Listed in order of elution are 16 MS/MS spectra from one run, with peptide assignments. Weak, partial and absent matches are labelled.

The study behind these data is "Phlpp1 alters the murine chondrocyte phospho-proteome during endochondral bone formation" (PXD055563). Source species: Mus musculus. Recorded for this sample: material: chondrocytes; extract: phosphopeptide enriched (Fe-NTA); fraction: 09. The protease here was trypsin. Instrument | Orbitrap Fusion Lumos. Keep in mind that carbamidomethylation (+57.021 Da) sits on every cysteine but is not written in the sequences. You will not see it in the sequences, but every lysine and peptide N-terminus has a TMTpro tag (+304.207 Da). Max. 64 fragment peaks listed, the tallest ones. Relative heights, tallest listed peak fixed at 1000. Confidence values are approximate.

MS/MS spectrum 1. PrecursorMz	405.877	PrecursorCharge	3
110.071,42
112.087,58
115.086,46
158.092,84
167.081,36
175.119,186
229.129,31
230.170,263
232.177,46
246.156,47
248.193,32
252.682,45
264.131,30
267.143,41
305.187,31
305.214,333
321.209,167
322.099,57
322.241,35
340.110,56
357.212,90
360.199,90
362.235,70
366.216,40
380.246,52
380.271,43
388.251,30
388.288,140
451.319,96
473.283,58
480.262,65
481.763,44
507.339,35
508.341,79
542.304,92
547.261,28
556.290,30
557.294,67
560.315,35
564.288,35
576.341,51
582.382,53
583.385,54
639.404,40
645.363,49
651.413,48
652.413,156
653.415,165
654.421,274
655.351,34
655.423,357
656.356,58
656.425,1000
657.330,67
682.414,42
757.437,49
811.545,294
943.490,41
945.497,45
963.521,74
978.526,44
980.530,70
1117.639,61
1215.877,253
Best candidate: RDS[Phospho]LNAR
P(correct): 0.90
Bond coverage: 5 of 6; Residues whose order the peaks leave open: R1-D2
Assignments: 175.12: y1 | 246.16: y2 | 360.20: y3 | 473.28: y4 | 576.34: b2 | 158.09: y1-NH3 | 229.13: y2-NH3 | 542.30: y5-H3PO4 | 657.33: y6-H3PO4 | 645.36: b3-H3PO4 | 112.09: imm R-NH3 | 305.21: tag ion

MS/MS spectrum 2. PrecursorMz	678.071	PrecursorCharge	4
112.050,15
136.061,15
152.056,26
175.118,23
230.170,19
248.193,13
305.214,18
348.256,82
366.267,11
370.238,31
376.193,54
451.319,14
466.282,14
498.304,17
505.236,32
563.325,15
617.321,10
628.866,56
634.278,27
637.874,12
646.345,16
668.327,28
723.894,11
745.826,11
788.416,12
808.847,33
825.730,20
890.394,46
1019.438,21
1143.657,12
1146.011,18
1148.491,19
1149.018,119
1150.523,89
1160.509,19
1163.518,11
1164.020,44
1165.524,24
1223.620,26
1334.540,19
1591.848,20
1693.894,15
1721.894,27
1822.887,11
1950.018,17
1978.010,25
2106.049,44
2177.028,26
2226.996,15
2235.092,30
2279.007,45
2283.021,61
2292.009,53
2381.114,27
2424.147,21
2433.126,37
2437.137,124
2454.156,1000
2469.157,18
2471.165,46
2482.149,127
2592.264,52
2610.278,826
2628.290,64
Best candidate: EKEGS[Phospho]RGEEEAGQEEGGSR
P(correct): 0.90
Bond coverage: 9 of 18; Residues whose order the peaks leave open: E1-E3, G4-S5, G7-E9, A11-Q13, G16-S18
Assignments: 175.12: y1 | 376.19: y4 | 505.24: y5 | 634.28: y6 | 890.39: y9 | 1019.44: y10 | 1334.54: y13 | 745.83: y14 2+ | 498.30: b3 2+ | 808.85: y16-H3PO4 2+ | 1721.89: b10-H3PO4 | 1978.01: b13-H3PO4 | 305.21: tag ion

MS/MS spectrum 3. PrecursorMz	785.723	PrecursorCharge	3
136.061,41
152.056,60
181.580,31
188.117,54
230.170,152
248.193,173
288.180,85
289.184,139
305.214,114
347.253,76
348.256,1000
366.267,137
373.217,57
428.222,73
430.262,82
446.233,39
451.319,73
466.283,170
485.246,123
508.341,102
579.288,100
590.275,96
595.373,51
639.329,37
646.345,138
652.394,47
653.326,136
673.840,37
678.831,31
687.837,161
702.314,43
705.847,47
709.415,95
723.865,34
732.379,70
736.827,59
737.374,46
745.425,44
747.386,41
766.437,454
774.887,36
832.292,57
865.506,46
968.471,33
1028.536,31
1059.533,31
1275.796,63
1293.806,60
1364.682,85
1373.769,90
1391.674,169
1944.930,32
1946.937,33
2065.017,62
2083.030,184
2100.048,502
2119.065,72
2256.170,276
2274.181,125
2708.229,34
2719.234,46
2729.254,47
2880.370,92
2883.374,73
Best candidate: RTNS[Phospho]TGGSSGNSVGGGSGK
P(correct): 0.65
Close rivals: RT[Phospho]NSTGGSSGNSVGGGSGK [0.15]; RTNSTGGSS[Phospho]GNSVGGGSGK [0.10]; RTNSTGGS[Phospho]SGNSVGGGSGK [0.05]
Assignments, assuming the first: 451.32: y1 | 508.34: y2 | 595.37: y3 | 652.39: y4 | 709.42: y5 | 766.44: y6 | 865.51: y7 | 702.31: b11 2+ | 289.18: y3-H2O 2+ | 745.43: b4-H3PO4 | 373.22: b4-H3PO4 2+ | 653.33: b11-H3PO4 2+ | 736.83: b12-H2O 2+ | 774.89: b14-H3PO4 2+ | 305.21: tag ion

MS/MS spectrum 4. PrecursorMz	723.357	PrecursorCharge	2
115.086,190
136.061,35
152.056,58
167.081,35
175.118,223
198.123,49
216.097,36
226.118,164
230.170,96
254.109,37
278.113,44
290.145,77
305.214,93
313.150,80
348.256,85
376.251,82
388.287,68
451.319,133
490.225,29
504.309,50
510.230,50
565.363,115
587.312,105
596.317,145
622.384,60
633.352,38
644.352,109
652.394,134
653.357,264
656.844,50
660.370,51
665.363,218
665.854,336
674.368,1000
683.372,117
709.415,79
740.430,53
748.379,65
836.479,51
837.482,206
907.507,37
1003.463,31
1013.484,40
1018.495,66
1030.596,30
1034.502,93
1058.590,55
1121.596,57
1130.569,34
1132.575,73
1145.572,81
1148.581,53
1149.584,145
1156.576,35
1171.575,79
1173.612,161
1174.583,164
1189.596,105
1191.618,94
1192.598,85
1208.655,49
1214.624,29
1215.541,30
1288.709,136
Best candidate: AGSRLS[Phospho]AEDR
P(correct): 0.45
Close rivals: AGS[Phospho]RLSAEDR [0.45]
Assignments, assuming the first: 175.12: y1 | 290.15: y2 | 490.23: y4 | 376.25: b1 | 1156.58: b8 | 1058.59: b8-H3PO4 | 1173.61: b9-H3PO4 | 587.31: b9-H3PO4 2+ | 348.26: a1 | 674.37: parent-H3PO4 2+ | 305.21: tag ion

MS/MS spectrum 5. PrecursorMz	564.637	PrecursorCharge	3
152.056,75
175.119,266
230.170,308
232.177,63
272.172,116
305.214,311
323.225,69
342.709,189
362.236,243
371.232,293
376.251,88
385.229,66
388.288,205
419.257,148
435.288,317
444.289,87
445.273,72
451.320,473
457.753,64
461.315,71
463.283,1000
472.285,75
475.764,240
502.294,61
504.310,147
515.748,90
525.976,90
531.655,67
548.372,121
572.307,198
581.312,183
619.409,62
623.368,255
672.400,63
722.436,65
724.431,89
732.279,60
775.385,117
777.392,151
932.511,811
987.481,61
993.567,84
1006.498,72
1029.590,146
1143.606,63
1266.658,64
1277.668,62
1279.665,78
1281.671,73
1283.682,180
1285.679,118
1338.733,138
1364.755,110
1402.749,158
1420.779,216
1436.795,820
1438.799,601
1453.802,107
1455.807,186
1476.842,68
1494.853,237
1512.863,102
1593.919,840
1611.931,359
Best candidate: RPGS[Phospho]TSVGDK
P(correct): 0.85
Bond coverage: 4 of 9; Residues whose order the peaks leave open: P2-S6, G8-D9
Assignments: 451.32: y1 | 623.37: y3 | 722.44: y4 | 461.32: b1 | 342.71: b4-H3PO4 2+ | 1143.61: b9-H3PO4 | 572.31: b9-H3PO4 2+ | 305.21: tag ion

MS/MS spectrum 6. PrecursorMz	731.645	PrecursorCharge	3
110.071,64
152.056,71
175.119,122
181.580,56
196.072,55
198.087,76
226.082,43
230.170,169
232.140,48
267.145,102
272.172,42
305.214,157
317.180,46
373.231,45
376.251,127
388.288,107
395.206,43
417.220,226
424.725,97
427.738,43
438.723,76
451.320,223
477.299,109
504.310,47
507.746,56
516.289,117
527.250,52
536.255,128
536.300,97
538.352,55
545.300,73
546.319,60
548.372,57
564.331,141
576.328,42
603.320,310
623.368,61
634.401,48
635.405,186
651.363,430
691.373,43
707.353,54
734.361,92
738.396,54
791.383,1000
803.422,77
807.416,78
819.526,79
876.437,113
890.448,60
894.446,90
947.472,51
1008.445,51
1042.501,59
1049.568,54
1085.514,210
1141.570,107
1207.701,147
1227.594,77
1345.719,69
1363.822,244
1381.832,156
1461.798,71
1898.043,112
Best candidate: ATSSSS[Phospho]SSS[Phospho]GVGMSVGQGR
P(correct): 0.25
Close rivals: ATSSSS[Phospho]SS[Phospho]SGVGMSVGQGR [0.20]; ATSSSSS[Phospho]S[Phospho]SGVGMSVGQGR [0.15]; ATSSSSS[Phospho]SS[Phospho]GVGMSVGQGR [0.15]
Assignments, assuming the first: 175.12: y1 | 232.14: y2 | 417.22: y4 | 516.29: y5 | 603.32: y6 | 734.36: y7 | 791.38: y8 | 890.45: y9 | 947.47: y10 | 376.25: b1 | 477.30: b2 | 564.33: b3 | 651.36: b4 | 738.40: b5 | 546.32: b3-H2O | 807.42: b6-H3PO4 | 894.45: b7-H3PO4 | 623.37: a4 | 305.21: tag ion

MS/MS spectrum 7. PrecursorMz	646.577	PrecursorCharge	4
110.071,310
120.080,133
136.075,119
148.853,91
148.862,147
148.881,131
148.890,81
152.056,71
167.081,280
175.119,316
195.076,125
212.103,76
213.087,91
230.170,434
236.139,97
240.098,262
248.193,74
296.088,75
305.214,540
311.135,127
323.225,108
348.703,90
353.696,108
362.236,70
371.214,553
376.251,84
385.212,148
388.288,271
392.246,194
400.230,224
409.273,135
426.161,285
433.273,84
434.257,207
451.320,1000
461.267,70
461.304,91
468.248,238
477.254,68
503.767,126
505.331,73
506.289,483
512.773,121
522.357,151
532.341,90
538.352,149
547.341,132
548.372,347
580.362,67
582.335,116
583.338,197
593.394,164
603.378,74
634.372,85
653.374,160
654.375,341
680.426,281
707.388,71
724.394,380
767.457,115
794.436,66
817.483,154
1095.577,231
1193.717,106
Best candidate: SNPS[Phospho]PPSAAMGSAVQHSAAK
P(correct): 0.90
Bond coverage: 7 of 19; Residues whose order the peaks leave open: P3-Q15
Assignments: 451.32: y1 | 522.36: y2 | 593.39: y3 | 680.43: y4 | 817.48: y5 | 392.25: b1 | 506.29: b2 | 505.33: y2-NH3 | 1095.58: b9-H3PO4 | 110.07: imm H | 305.21: tag ion

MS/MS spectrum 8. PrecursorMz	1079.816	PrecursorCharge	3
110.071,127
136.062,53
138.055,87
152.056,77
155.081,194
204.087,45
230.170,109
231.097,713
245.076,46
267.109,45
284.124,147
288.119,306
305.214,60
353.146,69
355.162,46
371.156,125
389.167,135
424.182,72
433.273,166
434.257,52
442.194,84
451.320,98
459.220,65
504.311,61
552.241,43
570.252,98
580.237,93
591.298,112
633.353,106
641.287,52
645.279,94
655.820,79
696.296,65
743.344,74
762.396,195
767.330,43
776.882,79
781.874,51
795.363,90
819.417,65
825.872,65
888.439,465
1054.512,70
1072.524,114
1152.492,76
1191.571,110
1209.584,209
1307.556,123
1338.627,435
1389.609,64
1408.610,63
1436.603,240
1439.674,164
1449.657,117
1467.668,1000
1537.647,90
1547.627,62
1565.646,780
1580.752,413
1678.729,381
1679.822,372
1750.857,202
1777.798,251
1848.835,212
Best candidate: QAEEGS[Phospho]PSHEEIVAPGESAQGSVSTTGPD
P(correct): 0.99
Bond coverage: 14 of 28; Residues whose order the peaks leave open: S6-H9, P15-T25, P28-D29
Assignments: 231.10: y2 | 288.12: y3 | 389.17: y4 | 1389.61: y15 | 433.27: b1 | 504.31: b2 | 633.35: b3 | 762.40: b4 | 819.42: b5 | 1307.56: b9 | 1436.60: b10 | 1565.65: b11 | 1678.73: b12 | 1777.80: b13 | 1848.84: b14 | 371.16: y4-H2O | 888.44: b6-H3PO4 | 1072.52: b8-H3PO4 | 1152.49: b8-H2O | 1209.58: b9-H3PO4 | 645.28: b9-H2O 2+ | 1338.63: b10-H3PO4 | 1467.67: b11-H3PO4 | 1547.63: b11-H2O | 1580.75: b12-H3PO4 | 1679.82: b13-H3PO4 | 1750.86: b14-H3PO4 | 1408.61: a10 | 1537.65: a11 | 155.08: internal-PG | 267.11: internal-HE | 284.12: internal-PGE | 355.16: internal-APGE | 442.19: internal-PGESA | 570.25: internal-PGESAQ | 580.24: internal-PSHEE | 110.07: imm H | 305.21: tag ion

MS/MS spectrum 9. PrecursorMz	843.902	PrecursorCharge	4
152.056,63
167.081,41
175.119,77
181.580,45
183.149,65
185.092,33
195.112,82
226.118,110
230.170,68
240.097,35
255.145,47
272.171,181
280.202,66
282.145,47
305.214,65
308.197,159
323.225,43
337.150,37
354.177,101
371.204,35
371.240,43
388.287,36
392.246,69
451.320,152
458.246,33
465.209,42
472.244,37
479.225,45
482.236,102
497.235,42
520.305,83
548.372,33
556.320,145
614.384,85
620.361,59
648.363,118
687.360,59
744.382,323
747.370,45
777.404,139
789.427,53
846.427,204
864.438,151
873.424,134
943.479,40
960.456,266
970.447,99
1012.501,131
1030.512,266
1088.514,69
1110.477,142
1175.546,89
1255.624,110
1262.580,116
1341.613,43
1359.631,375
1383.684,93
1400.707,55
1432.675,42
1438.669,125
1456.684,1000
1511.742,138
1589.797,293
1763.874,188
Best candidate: SQQESPS[Phospho]PQQQPPLPPSSQSEGMGQVPR
P(correct): 0.55
Close rivals: SQQES[Phospho]PSPQQQPPLPPSSQSEGMGQVPR [0.40]
Assignments, assuming the first: 175.12: y1 | 272.17: y2 | 371.24: y3 | 556.32: y5 | 687.36: y6 | 744.38: y7 | 873.42: y8 | 960.46: y9 | 1088.51: y10 | 1175.55: y11 | 1262.58: y12 | 1359.63: y13 | 1456.68: y14 | 1763.87: y17 | 392.25: b1 | 520.31: b2 | 648.36: b3 | 777.40: b4 | 864.44: b5 | 255.15: y2-NH3 | 1341.61: y13-H2O | 1438.67: y14-H2O | 846.43: b5-H2O | 943.48: b6-H2O | 1030.51: b7-H3PO4 | 1110.48: b7-H2O | 1255.62: b9-H3PO4 | 1383.68: b10-H3PO4 | 1511.74: b11-H3PO4 | 167.08: internal-SP-H2O | 185.09: internal-SP | 195.11: internal-PP | 226.12: internal-PQ | 282.15: internal-PPS | 308.20: internal-PPL | 354.18: internal-PQQ | 482.24: internal-PQQQ | 497.24: internal-PPSSQ | 305.21: tag ion

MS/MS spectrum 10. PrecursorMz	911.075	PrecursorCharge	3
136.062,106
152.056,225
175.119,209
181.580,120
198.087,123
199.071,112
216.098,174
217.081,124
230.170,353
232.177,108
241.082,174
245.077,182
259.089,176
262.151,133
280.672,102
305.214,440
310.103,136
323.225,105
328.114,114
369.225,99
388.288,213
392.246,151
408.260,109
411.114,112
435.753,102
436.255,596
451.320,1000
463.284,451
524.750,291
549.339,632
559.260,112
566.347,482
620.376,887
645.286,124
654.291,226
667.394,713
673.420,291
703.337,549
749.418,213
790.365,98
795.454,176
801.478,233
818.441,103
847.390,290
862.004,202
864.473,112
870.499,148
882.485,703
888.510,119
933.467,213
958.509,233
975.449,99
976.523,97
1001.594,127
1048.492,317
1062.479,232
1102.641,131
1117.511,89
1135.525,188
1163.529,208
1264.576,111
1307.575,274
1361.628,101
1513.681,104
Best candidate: MLAES[Phospho]DDSGDEESVSQTDK
P(correct): 0.99
Bond coverage: 9 of 18; Residues whose order the peaks leave open: S5-V14
Assignments: 451.32: y1 | 566.35: y2 | 667.39: y3 | 795.45: y4 | 882.49: y5 | 436.26: b1 | 549.34: b2 | 620.38: b3 | 749.42: b4 | 864.47: y5-H2O | 818.44: b5-H3PO4 | 933.47: b6-H3PO4 | 1048.49: b7-H3PO4 | 1135.53: b8-H3PO4 | 1307.58: b10-H3PO4 | 408.26: a1 | 198.09: internal-SQ-H2O | 199.07: internal-ES-H2O | 216.10: internal-SQ | 217.08: internal-ES | 245.08: internal-DE | 305.21: tag ion

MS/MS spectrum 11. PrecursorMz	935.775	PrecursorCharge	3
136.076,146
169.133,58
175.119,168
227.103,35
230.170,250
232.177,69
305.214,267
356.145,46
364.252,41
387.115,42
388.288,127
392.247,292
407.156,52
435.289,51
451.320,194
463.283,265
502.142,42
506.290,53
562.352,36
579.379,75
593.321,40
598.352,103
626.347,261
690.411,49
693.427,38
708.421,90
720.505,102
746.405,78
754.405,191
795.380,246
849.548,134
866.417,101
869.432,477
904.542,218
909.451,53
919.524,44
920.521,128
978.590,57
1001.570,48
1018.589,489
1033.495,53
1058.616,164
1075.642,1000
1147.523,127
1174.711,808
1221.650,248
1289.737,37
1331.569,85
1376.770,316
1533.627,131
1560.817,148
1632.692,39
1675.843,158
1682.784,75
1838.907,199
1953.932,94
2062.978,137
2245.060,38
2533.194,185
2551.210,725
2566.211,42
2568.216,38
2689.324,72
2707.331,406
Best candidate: SAYQDYDS[Phospho]DSDVPEELKR
P(correct): 0.99
Bond coverage: 15 of 17; Residues whose order the peaks leave open: Y6-D7, L16-K17
Assignments: 175.12: y1 | 720.51: y3 | 849.55: y4 | 978.59: y5 | 1075.64: y6 | 1174.71: y7 | 1289.74: y8 | 1376.77: y9 | 746.41: y10 2+ | 392.25: b1 | 463.28: b2 | 626.35: b3 | 754.41: b4 | 869.43: b5 | 1147.52: b7 | 1058.62: y6-NH3 | 1560.82: y11-H3PO4 | 1675.84: y12-H3PO4 | 1838.91: y13-H3PO4 | 1953.93: y14-H3PO4 | 2245.06: y16-H3PO4 | 1331.57: b9-H3PO4 | 1533.63: b11-H3PO4 | 1632.69: b12-H3PO4 | 364.25: a1 | 435.29: a2 | 598.35: a3 | 227.10: internal-PE | 356.15: internal-PEE | 407.16: internal-YQD | 136.08: imm Y | 305.21: tag ion

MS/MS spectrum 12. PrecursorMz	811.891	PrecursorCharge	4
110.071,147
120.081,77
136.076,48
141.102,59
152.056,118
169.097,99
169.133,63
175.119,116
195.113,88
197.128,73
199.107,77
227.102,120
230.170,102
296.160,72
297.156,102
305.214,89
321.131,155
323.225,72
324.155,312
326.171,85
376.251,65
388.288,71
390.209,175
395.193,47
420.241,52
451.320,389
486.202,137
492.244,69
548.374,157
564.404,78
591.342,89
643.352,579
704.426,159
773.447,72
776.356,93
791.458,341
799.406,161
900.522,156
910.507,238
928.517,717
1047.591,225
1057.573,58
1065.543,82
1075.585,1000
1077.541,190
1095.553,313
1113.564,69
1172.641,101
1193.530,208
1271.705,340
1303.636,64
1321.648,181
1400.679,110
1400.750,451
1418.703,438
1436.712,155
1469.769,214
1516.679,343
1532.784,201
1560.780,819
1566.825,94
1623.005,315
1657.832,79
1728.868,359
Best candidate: ANTLSHFPVECPAPPEPAQSS[Phospho]PGVSQR
P(correct): 0.80
Close rivals: ANTLSHFPVECPAPPEPAQS[Phospho]SPGVSQR [0.20]
Assignments, assuming the first: 175.12: y1 | 390.21: y3 | 643.35: y6 | 1193.53: y11 | 1516.68: y14 | 376.25: b1 | 591.34: b3 | 704.43: b4 | 791.46: b5 | 928.52: b6 | 1075.59: b7 | 1172.64: b8 | 1271.71: b9 | 1400.75: b10 | 1560.78: b11 | 1657.83: b12 | 1728.87: b13 | 799.41: y8-H3PO4 | 1095.55: y11-H3PO4 | 1321.65: y13-H3PO4 | 1418.70: y14-H3PO4 | 773.45: b5-H2O | 910.51: b6-H2O | 1057.57: b7-H2O | 900.52: a6 | 1047.59: a7 | 1532.78: a11 | 141.10: internal-PA-CO | 169.10: internal-PA | 169.13: internal-PV-CO | 195.11: internal-PP | 197.13: internal-PV | 199.11: internal-PE-CO | 227.10: internal-PE | 297.16: internal-PAQ | 324.16: internal-PPE | 326.17: internal-PVE | 395.19: internal-APPE | 486.20: internal-PVEC | 492.24: internal-PAPPE | 110.07: imm H | 120.08: imm F | 305.21: tag ion

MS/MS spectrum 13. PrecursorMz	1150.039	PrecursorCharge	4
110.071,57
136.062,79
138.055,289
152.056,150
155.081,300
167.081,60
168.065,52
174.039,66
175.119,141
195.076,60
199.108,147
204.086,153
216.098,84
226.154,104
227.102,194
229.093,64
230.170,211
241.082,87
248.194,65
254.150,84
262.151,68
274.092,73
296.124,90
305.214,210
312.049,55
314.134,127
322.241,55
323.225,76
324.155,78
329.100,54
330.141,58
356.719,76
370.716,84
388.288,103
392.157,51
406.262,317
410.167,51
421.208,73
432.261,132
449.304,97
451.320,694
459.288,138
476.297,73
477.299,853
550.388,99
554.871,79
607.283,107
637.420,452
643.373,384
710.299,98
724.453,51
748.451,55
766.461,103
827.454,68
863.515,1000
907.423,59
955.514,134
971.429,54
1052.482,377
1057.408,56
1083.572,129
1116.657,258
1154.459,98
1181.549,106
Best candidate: TAPS[Phospho]PSQQPPPESSDNSQDSQSSTNNAEDLPGVPESVK
P(correct): 0.90
Bond coverage: 9 of 37; Residues whose order the peaks leave open: P3-Q8, P9-L30, P31-V33
Assignments: 451.32: y1 | 550.39: y2 | 637.42: y3 | 766.46: y4 | 863.52: y5 | 432.26: y5 2+ | 1116.66: y8 | 406.26: b1 | 477.30: b2 | 1181.55: b8 | 748.45: y4-H2O | 459.29: b2-H2O | 643.37: b4-H3PO4 | 827.45: b6-H3PO4 | 907.42: b6-H2O | 955.51: b7-H3PO4 | 1083.57: b8-H3PO4 | 449.30: a2 | 155.08: internal-PG | 199.11: internal-PE-CO | 216.10: internal-SQ | 227.10: internal-PE | 229.09: internal-NN | 254.15: internal-PGV | 296.12: internal-PES-H2O | 314.13: internal-PES | 324.16: internal-PPE | 330.14: internal-NSQ | 421.21: internal-PPPE | 305.21: tag ion

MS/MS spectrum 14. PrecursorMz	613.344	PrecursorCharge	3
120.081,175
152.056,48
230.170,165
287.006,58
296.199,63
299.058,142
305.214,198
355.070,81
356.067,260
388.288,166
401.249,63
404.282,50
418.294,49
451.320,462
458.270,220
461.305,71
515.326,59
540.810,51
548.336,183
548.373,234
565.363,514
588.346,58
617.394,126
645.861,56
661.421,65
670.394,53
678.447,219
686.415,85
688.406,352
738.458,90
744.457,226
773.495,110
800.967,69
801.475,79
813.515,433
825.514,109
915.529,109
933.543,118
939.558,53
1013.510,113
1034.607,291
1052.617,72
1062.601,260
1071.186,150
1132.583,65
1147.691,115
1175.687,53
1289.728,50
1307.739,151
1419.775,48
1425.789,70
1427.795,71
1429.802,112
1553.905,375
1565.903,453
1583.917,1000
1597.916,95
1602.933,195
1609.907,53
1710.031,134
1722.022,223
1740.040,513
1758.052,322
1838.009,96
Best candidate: RASS[Phospho]LNFLNK
P(correct): 0.75
Close rivals: RAS[Phospho]SLNFLNK [0.25]
Assignments, assuming the first: 451.32: y1 | 565.36: y2 | 678.45: y3 | 825.51: y4 | 939.56: y5 | 1013.51: b6 | 548.34: y2-NH3 | 661.42: y3-NH3 | 515.33: b2-NH3 | 688.41: b4-H3PO4 | 401.25: b5-H3PO4 2+ | 915.53: b6-H3PO4 | 458.27: b6-H3PO4 2+ | 1062.60: b7-H3PO4 | 1175.69: b8-H3PO4 | 588.35: b8-H3PO4 2+ | 1289.73: b9-H3PO4 | 1838.01: parent | 120.08: imm F | 305.21: tag ion

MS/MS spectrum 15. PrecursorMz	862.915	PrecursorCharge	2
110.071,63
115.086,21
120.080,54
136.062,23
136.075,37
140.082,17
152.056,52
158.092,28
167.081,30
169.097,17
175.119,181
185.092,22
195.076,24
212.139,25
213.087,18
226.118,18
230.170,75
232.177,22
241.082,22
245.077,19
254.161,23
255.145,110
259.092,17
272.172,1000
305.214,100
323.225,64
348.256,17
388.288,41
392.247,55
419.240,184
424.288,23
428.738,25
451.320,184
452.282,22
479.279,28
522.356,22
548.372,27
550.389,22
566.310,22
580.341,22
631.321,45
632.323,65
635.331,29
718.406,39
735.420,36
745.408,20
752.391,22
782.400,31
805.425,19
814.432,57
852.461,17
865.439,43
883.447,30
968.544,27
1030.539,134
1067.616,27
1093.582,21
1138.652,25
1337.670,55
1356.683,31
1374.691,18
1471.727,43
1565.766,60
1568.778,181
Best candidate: SSSS[Phospho]FTPFIDPR
P(correct): 0.55
Close rivals: SSSSFT[Phospho]PFIDPR [0.40]
Assignments, assuming the first: 175.12: y1 | 272.17: y2 | 392.25: b1 | 479.28: b2 | 566.31: b3 | 158.09: y1-NH3 | 254.16: y2-H2O | 255.15: y2-NH3 | 635.33: b4-H3PO4 | 782.40: b5-H3PO4 | 883.45: b6-H3PO4 | 185.09: internal-DP-CO | 213.09: internal-DP | 120.08: imm F | 305.21: tag ion

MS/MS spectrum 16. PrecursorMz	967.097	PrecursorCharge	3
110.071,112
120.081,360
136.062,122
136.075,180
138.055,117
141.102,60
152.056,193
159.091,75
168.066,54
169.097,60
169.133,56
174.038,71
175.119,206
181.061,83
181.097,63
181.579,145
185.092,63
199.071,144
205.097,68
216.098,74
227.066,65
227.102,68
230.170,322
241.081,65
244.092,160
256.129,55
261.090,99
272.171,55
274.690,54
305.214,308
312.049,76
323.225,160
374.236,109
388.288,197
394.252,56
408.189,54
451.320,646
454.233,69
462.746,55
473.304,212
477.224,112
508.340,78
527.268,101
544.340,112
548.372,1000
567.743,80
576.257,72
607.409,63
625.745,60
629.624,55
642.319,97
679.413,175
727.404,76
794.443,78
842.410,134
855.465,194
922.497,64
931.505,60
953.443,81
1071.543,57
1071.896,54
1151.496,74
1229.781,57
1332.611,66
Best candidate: S[Phospho]VAS[Phospho]NQSEMEYSSLQDMPK
P(correct): 0.90
Bond coverage: 6 of 18; Residues whose order the peaks leave open: S1-A3, S4-L14
Assignments: 451.32: y1 | 548.37: y2 | 274.69: y2 2+ | 679.41: y3 | 794.44: y4 | 922.50: y5 | 642.32: b3 | 473.30: b2-H3PO4 | 544.34: b3-H3PO4 | 953.44: b6-H3PO4 | 136.08: imm Y | 305.21: tag ion